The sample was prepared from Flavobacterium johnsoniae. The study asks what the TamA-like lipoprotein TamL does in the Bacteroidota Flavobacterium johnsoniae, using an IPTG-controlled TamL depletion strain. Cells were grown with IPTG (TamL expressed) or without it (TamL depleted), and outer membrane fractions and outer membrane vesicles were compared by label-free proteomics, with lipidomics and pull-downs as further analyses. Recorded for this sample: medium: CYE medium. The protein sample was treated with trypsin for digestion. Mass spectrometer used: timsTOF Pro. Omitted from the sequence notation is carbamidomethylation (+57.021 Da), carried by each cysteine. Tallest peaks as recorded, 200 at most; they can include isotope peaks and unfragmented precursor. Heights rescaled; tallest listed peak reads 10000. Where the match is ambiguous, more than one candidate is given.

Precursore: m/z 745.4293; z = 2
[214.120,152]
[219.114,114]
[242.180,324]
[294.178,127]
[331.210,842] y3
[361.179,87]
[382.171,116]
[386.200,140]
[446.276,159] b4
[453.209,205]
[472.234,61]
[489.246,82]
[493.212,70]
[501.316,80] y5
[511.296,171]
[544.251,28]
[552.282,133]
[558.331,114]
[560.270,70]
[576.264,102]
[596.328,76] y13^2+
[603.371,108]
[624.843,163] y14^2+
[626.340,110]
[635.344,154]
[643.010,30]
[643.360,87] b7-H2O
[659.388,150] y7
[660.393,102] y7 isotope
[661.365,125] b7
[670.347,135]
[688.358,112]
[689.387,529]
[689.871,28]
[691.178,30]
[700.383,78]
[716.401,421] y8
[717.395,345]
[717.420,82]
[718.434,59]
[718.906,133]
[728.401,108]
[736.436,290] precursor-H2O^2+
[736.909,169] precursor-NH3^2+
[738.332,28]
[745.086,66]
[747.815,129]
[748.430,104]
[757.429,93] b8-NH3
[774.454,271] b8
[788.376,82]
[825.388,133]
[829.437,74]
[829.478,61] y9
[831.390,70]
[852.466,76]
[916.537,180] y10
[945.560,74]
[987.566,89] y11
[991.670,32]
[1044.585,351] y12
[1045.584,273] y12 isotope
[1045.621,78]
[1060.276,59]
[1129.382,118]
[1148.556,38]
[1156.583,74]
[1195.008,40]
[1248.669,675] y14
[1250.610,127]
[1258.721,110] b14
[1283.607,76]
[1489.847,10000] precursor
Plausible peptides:
1. LKGFGASIGGTGLVGR: 99%
Mods: none
Calculated mass: 1488.8413 Da
Share of listed intensity explained: 72%
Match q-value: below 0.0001
Protein: Iron complex outermembrane recepter protein (SAMN05444388_104265, A0A1M5MQV2)
Organism: Flavobacterium johnsoniae
Neutral mass: 1488.844 Da
Residues whose order the peaks leave open: L1-K2, G10-T11, G12-L13, G15-R16